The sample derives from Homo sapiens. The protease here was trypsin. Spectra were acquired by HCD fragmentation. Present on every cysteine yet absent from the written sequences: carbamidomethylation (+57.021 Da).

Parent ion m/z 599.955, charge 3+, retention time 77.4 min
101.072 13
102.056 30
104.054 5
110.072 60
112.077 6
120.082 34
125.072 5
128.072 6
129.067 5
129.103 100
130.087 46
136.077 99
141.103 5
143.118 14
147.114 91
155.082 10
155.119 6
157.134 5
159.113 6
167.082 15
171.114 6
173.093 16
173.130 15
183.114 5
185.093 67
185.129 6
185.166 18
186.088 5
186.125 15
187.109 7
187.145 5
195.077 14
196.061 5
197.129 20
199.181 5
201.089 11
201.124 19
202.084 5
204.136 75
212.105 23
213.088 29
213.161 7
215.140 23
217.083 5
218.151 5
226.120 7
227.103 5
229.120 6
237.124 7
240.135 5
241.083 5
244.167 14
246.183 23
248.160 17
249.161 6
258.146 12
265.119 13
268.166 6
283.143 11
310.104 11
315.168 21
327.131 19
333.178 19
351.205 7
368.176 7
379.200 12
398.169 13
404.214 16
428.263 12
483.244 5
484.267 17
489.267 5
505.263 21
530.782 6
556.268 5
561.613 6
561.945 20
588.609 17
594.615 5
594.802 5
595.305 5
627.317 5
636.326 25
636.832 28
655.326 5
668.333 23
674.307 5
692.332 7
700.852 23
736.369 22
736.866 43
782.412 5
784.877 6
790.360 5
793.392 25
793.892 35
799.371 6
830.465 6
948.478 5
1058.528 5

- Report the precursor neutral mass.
  (m/z − 1.00728) × 3 = 1796.843 Da.

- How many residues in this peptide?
  Residue count: 16.

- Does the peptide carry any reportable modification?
  No modification to report.

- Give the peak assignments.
  129.10 is y_1-H2O | 136.08 is imm. Y | 147.11 is y_1 | 204.14 is y_2 | 185.09 is a_2 | 130.09 is y_1-NH3 | 793.89 is y_14(2+) iso1 | 102.06 is imm. E | 213.09 is b_2 | 636.83 is y_11(2+) iso1 | 636.33 is y_11(2+) | 793.39 is y_14(2+) | 212.11 is internal PN | 700.85 is y_12(2+) | 668.33 is y_6 | 736.37 is y_13(2+) | 505.26 is y_5 | 315.17 is y_3-H2O | 333.18 is y_3 | 327.13 is b_3 | 404.21 is y_4 | 173.09 is internal TA | 186.13 is y_2-H2O | 195.08 is b_2-H2O | 398.17 is b_4 | 265.12 is internal YT | 283.14 is internal PNA | 310.10 is b_3-NH3 | 201.09 is internal AE | 155.08 is internal TA-H2O | 187.11 is y_2-NH3 | 692.33 is y_12-NH3(2+) | 237.12 is internal YT-CO | 561.61 is y_15(3+) | 784.88 is y_14-NH3(2+) | 186.09 is internal NA | 1058.53 is y_9 | 627.32 is y_11-H2O(2+)

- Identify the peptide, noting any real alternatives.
  DPNAEGRYNLYTAEGK (confidence 99%)